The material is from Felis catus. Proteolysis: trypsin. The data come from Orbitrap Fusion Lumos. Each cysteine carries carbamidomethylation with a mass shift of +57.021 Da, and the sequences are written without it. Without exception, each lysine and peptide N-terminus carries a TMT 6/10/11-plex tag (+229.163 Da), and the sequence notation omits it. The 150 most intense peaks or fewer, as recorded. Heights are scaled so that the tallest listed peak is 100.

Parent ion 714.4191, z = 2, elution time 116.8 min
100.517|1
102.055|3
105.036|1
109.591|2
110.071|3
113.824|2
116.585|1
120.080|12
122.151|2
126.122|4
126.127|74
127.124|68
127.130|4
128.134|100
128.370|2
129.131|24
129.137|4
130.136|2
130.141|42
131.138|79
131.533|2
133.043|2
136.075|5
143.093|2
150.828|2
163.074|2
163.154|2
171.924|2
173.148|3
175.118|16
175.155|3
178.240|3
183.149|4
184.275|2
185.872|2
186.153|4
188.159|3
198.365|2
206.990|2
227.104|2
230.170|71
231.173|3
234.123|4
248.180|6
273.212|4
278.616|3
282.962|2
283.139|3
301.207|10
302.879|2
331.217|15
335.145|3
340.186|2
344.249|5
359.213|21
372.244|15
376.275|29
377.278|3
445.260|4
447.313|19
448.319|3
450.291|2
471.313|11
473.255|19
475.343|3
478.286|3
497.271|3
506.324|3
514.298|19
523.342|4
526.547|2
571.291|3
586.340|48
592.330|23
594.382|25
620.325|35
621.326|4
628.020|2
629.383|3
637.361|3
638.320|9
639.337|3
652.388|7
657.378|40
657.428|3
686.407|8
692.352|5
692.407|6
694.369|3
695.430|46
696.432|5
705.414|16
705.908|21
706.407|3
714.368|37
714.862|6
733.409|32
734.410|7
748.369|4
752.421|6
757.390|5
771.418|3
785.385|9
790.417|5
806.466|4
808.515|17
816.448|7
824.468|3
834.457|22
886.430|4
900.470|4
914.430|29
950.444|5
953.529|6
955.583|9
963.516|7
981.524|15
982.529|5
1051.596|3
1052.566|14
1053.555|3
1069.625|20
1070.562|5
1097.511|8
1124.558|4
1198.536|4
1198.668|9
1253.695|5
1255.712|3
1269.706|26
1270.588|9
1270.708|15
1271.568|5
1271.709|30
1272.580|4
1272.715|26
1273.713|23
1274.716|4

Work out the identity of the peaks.
376.275: y1 +K, 447.313: y2 +A, 594.382: y3 +F, 695.430: y4 +T, 808.515: y5 +I, 955.583: y6 +F, 1069.625: y7 +N, 359.213: b1 +E, 473.255: b2 +N, 620.325: b3 +F, 733.409: b4 +I, 834.457: b5 +T, 981.524: b6 +F, 1052.566: b7 +A, 816.448: b5-H2O, 963.516: b6-H2O, 331.217: a1, 445.260: a2, 592.330: a3, 806.466: a5, 953.529: a6, 705.414: prec-H2O^2, 705.908: prec-NH3^2, 102.055: E immonium, 120.080: F immonium, 230.170: cleaved tag, 126.122: tag reporter, 126.127: tag reporter, 127.124: tag reporter, 127.130: tag reporter, 128.134: tag reporter, 129.131: tag reporter, 129.137: tag reporter, 130.136: tag reporter, 130.141: tag reporter, 131.138: tag reporter, 231.173: cleaved tag iso1, 377.278: y1 iso1, 448.319: y2 iso1, 621.326: b3 iso1, 696.432: y4 iso1, 706.407: prec-NH3^2 iso1, 734.410: b4 iso1, 982.529: b6 iso1

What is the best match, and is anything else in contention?
ENFITFAK
ID confidence: 0.99
Alternatives: none

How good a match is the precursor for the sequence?
Theoretical m/z 714.4186; mass error +0.7 ppm.

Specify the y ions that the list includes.
y1, y2, y3, y4, y5, y6 and y7.

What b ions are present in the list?
b1, b2, b3, b4, b5, b6 and b7.